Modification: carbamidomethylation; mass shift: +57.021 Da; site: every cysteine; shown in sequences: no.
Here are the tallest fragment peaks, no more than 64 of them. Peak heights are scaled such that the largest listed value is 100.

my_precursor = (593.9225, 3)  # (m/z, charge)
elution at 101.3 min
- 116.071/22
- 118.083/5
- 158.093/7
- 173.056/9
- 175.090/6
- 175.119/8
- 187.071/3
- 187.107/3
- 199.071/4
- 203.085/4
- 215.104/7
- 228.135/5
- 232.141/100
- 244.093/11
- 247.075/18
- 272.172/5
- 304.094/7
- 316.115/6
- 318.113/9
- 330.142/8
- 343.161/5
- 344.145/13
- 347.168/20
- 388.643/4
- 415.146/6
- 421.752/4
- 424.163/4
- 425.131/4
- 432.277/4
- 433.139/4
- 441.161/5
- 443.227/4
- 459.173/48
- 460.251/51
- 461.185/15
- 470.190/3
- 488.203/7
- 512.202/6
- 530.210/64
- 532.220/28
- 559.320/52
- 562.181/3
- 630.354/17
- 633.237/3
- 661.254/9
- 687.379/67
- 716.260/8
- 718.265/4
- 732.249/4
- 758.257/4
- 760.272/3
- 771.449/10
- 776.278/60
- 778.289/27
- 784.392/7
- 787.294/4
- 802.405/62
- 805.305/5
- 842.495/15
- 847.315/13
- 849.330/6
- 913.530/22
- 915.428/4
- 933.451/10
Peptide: no peptide assigned
Observed mass: 1778.746 Da

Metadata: Organism: Mus musculus. Experimental condition: strain: C57BL/6; material: primary cortical neurons (embryonic, 7 days in vitro); medium: neurobasal medium with B27; extract: N-terminal peptide enrichment (TAILS); fraction: fraction 1. Protease for the digest: trypsin. Acquisition details: instrument LTQ Orbitrap, fragmentation HCD.